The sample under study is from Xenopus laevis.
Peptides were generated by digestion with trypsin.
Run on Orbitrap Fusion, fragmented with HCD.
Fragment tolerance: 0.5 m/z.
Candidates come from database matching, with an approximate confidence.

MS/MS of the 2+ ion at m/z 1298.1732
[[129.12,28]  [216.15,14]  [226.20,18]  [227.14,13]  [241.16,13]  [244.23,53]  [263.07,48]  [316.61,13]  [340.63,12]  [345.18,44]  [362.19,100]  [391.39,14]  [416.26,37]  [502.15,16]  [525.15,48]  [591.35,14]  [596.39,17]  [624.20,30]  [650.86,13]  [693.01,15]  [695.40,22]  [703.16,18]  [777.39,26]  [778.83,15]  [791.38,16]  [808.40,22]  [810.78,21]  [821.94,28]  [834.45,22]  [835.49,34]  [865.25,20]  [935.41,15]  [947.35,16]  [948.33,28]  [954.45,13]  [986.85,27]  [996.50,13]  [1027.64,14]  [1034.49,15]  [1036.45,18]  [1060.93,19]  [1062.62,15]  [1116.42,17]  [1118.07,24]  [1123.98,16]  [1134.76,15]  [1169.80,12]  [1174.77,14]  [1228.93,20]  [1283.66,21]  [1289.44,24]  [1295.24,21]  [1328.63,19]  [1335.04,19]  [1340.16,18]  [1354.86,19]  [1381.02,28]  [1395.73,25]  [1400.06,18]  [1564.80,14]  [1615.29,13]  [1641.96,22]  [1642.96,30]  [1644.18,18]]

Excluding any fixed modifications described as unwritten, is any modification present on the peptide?
No modification to report.

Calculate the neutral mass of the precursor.
From (m/z − 1.00728) × 2 we get 2594.332 Da.

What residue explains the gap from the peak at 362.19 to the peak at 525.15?
Taking the difference yields 162.96, in agreement with tyrosine (Y), residue mass 163.06.

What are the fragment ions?
244.23 y2 +PK | 345.18 y3 +T | 416.26 y4 +A | 777.39 y7 +PTY | 834.45 y8 +G | 1641.96 y15 | 821.94 y15 2+ | 263.07 b2 +DF | 362.19 b3 +V | 525.15 b4 +Y | 624.20 b5 +V | 954.45 b8 +SQD | 129.12 y1-H2O | 226.20 y2-H2O | 1034.49 b9-NH3 | 596.39 a5 | 1289.44 precursor-H2O 2+

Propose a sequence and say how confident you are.
1) DFVYVSQDPKDQLLLGPTYATPK (99%)

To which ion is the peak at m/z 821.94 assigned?
m/z 821.94: y15 2+, the last 15 residues (PKDQLLLGPTYATPK), charge 2+.

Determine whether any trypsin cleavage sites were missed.
1, C-terminal to K10.